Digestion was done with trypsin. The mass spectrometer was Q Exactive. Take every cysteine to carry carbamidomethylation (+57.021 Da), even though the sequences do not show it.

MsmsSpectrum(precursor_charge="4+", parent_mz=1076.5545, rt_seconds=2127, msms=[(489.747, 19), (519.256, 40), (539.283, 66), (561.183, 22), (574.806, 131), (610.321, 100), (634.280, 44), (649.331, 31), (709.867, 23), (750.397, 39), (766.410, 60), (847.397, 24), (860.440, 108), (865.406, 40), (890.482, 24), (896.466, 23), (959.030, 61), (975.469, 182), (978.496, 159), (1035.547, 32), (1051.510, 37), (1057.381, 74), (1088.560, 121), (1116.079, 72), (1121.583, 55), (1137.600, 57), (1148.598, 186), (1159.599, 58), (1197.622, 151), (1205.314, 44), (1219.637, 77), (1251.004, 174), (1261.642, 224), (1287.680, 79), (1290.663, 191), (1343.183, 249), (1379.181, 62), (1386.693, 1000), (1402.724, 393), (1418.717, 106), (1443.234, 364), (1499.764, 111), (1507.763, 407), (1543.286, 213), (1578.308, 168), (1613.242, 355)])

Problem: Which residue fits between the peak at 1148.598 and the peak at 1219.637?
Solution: A gap of 71.039 fits alanine (A), residue mass 71.037.

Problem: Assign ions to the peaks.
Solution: y5 (519.256), y6 +D (634.280), y8 +LI (860.440), y9 +D (975.469), y10 +I (1088.560), y11 +A (1159.599), y12 +K (1287.680), y13 +D (1402.724), y14 +P (1499.764), y14(2+) (750.397), y20(2+) (1116.079), y21(2+) +Y (1197.622), y22(2+) +Q (1261.642), y23(2+) +Y (1343.183), y24(2+) +S (1386.693), y25(2+) +L (1443.234), y28(2+) +AAQ (1578.308), b5 (649.331), b7 +ES (865.406), b8 +L (978.496), b8(2+) (489.747), b9(2+) +V (539.283), b10 +A (1148.598), b10(2+) (574.806), b11 +A (1219.637), b11(2+) (610.321), b12 +A (1290.663), b13 +Q (1418.717), b13(2+) (709.867), b14(2+) +L (766.410), b7-18 (847.397)

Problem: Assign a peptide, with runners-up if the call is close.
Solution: LRYTDESLVAAAQLSYQYISDRFLPDKAIDLIDEAGSR
Assignment confidence: 99%

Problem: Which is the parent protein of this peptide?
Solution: Chaperone protein ClpC1, chloroplastic (CLPC1, Q9FI56), residues 458 to 495.

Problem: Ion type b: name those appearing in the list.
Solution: b5, b7, b8, b9, b10, b11, b12, b13 and b14.

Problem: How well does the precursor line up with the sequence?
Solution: The computed m/z is 1076.5525; the error is therefore +1.9 ppm.